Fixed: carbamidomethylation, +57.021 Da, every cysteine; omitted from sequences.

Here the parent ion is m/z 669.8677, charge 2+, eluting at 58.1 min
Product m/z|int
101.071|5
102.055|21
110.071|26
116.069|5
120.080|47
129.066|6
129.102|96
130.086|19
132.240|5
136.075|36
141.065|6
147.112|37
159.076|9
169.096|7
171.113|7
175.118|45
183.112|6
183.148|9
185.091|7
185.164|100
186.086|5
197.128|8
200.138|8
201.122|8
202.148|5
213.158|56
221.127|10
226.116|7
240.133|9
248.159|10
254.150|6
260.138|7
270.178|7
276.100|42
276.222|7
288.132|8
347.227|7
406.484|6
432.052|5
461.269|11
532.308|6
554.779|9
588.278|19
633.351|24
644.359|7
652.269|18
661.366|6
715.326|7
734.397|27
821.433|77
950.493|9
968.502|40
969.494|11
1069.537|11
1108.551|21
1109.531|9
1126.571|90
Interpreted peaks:
y1 +K	147.112
y3 +TV	347.227
y4 +N	461.269
y5 +A	532.308
y6 +T	633.351
y7 +T	734.397
y8 +S	821.433
y9 +F	968.502
y10 +T	1069.537
y11 +G	1126.571
b2 +VL	213.158
b3 +G	270.178
y1-H2O	129.102
y1-NH3	130.086
y9-H2O	950.493
y11-H2O	1108.551
y11-NH3	1109.531
y11-H2O++	554.779
a2	185.164
internal GT-H2O	141.065
internal GT	159.076
internal LG	171.113
internal TV-H2O	183.112
internal AN	186.086
internal TV	201.122
immonium F	120.080
Call: VLGTFSTTANTVK - almost certain, 99%
Formula: C59H99N15O20 | Mass error: +1.3 ppm | Matched intensity: 66% | Bonds covered: 10 of 12 | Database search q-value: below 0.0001 | From protein: SRPR (MEDL_50233, A0A8S3TVZ5) | Organism: Mytilus edulis | Neutral mass: 1337.721 Da | Residues whose order the peaks leave open: V1-L2, T11-V12

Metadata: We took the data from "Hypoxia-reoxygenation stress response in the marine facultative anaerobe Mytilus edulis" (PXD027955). Sample origin: Mytilus edulis. Experimental condition: material: digestive gland mitochondria; extract: phosphoprotein enrichment; treatment: normoxic control. The peptides result from digestion with trypsin. Mass spectrometer used: Q Exactive.